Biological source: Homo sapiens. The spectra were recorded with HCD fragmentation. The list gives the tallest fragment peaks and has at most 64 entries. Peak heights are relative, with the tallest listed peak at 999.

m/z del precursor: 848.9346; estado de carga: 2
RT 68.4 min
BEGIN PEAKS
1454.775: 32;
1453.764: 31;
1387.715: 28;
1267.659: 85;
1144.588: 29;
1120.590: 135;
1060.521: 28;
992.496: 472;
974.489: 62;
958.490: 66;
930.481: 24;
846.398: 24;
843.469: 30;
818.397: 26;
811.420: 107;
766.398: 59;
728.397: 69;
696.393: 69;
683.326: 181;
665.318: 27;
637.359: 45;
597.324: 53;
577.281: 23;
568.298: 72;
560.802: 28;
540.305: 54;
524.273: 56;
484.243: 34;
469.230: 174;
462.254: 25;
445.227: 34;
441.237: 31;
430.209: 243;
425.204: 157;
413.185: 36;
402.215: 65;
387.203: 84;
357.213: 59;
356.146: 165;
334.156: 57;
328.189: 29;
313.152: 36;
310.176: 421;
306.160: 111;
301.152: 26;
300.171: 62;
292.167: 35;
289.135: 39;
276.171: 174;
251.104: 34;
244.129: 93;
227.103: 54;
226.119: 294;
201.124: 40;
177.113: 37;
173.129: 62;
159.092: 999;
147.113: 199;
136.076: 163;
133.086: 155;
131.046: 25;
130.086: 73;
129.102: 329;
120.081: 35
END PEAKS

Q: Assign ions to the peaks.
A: Imm-F (120.081), y1-H2O (129.102), y1-NH3 (130.086), b1 (131.046), Imm-Y (136.076), y1 (147.113), Imm-W (159.092), b2-H2O (226.119), int(PE) (227.103), b2 (244.129), int(FK) (276.171), y2-H2O (292.167), int(LW) (300.171), int(WF-CO) (306.160), y2 (310.176), int(LVD) (328.189), int(WF) (334.156), int(PEE) (356.146), a3 (402.215), y3 (425.204), b3 (430.209), int(WFK) (462.254), int(PEEL) (469.230), int(KPEE) (484.243), y4 (524.273), y9 2+ (560.802), int(PEELV) (568.298), b4 (577.281), y5 (637.359), int(PEELVD) (683.326), y6 (766.398), y8-H2O (974.489), y8 (992.496), b8 (1060.521), y9 (1120.590), y10 (1267.659)

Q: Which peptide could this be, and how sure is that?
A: (carb)-SLWFKPEELVDYK - near certain

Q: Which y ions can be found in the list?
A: y1, y2, y3, y4, y5, y6, y8, y9 and y10.

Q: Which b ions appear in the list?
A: b1, b2, b3, b4 and b8.

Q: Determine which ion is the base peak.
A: At m/z 159.092 the ion is Imm-W, which denotes the immonium ion of tryptophan.

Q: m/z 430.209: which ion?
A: m/z 430.209 is labelled b3, which refers to the first 3 residues (SLW), charge 1+.